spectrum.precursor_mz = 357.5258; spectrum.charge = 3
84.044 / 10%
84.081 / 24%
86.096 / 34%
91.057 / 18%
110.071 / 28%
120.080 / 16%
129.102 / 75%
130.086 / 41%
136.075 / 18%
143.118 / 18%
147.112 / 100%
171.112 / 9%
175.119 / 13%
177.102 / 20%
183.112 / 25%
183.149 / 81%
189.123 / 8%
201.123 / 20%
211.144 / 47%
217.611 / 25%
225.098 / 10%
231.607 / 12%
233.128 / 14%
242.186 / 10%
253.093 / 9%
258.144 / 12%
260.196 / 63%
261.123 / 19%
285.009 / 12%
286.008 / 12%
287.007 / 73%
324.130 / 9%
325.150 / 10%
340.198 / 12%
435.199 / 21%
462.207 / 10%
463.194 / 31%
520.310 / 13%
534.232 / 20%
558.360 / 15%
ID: QVDHAPYLK (prob. 90%)
Modified residues: none | Formula: C49H75N13O14 | Intensity explained: 50% | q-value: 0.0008 | Measured neutral mass: 1069.556 Da
Marked peaks:
147.11 y1
260.20 y2
520.31 y4
129.10 y1-H2O
130.09 y1-NH3
242.19 y2-H2O
325.15 b3-H2O
462.21 b4-H2O
463.19 b4-NH3
231.61 b4-H2O 2+
534.23 b5-NH3
324.13 int(DHA)
84.04 imm(Q-NH3)
84.08 imm(K-NH3)
86.10 imm(L/I)
110.07 imm(H)
136.08 imm(Y)

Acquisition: The protein sample was treated with trypsin for digestion. Fragmentation: HCD.